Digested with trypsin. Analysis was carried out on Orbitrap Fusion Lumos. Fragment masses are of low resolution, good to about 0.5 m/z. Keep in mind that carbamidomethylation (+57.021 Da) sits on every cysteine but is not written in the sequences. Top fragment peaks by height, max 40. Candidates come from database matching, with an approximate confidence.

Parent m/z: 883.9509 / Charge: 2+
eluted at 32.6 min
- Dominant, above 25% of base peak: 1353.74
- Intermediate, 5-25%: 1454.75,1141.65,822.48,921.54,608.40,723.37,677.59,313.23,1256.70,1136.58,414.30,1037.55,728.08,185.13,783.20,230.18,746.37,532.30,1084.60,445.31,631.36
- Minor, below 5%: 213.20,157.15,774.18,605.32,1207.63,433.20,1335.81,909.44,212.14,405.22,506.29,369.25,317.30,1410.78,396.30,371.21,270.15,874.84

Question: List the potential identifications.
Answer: ALQTPDGYVVDYGAVAK (prob. 99%)

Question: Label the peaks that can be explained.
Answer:
- y3, 317.30
- y5, 445.31
- y6, 608.40
- y7, 723.37
- y8, 822.48
- y9, 921.54
- y10, 1084.60
- y11, 1141.65
- y12, 1256.70
- y13, 1353.74
- y13^2+, 677.59
- y14, 1454.75
- y14^2+, 728.08
- b2, 185.13
- b3, 313.23
- b4, 414.30
- y4-NH3, 371.21
- y13-H2O, 1335.81
- b4-H2O, 396.30
- a2, 157.15

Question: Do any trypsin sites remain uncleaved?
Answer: No.

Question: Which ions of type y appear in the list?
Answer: y3, y5, y6, y7, y8, y9, y10, y11, y12, y13 and y14.